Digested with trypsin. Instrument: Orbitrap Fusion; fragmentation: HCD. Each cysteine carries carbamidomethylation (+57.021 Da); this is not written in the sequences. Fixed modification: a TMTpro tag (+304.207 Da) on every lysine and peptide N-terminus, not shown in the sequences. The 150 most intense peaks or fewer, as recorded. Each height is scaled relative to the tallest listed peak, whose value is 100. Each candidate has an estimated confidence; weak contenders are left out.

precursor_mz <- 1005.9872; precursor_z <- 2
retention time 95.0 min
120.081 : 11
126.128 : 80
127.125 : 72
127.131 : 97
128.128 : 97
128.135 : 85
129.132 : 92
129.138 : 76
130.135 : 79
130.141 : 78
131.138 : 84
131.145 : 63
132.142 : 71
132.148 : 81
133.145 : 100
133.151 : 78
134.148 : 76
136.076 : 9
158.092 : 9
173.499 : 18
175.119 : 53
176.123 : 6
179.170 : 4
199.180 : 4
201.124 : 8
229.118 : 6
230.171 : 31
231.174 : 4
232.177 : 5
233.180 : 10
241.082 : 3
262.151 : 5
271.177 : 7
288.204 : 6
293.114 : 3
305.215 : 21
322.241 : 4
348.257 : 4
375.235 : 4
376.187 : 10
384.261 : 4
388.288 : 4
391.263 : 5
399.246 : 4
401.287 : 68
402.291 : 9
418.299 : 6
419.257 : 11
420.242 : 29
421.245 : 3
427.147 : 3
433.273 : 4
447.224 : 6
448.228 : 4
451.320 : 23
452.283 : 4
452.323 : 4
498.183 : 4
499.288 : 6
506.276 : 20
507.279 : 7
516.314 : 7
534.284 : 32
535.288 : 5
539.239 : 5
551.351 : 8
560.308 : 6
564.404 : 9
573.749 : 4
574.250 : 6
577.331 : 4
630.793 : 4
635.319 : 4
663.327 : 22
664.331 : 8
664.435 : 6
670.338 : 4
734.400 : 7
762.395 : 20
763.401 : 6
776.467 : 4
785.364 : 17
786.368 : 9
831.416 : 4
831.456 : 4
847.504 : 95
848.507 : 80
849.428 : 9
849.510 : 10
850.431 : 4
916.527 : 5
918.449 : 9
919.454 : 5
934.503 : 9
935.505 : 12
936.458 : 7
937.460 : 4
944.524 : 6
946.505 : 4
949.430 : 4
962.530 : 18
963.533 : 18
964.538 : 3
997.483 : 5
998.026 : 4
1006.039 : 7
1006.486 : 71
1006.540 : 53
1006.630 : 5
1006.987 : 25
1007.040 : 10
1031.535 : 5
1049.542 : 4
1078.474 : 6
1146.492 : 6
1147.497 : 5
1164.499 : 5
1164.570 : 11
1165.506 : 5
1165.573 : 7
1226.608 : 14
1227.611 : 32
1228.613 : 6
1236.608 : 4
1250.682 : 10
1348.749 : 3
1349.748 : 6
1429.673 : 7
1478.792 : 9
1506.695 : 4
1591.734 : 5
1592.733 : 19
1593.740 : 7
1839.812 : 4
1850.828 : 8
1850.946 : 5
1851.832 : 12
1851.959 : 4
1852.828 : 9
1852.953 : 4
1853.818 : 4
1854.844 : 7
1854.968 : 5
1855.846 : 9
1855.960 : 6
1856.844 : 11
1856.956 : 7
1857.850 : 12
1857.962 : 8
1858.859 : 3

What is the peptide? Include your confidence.
  DYSDYESLVEMISR, 0.99

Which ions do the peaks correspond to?
reporter ion = 133.145, reporter ion = 127.131, reporter ion = 128.128, reporter ion = 129.132, reporter ion = 128.135, reporter ion = 131.138, reporter ion = 132.148, reporter ion = 126.128, reporter ion = 130.135, reporter ion = 130.141, reporter ion = 133.151, reporter ion = 134.148, reporter ion = 129.138, reporter ion = 127.125, reporter ion = 132.142, reporter ion = 131.145, y1 = 175.119, b1 = 420.242, whole tag = 305.215, y4 = 506.276, b4 = 785.364, y10 = 1226.608, y8 = 934.503, y1-NH3 = 158.092, Y immonium = 136.076, b4 iso1 = 786.368, y4 iso1 = 507.279, y1 iso1 = 176.123, b7-H2O = 1146.492, b7 = 1164.499, y13 = 1591.734, b7-H2O iso1 = 1147.497, y2 = 262.151, b7 iso1 = 1165.506, precursor-NH3(2+) = 997.483, y5 = 635.319, y3 = 375.235, b3 = 670.338, b1 iso1 = 421.245

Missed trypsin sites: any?
No missed cleavages.

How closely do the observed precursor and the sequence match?
Compared with the calculated m/z (1005.9861), the error amounts to +1.1 ppm.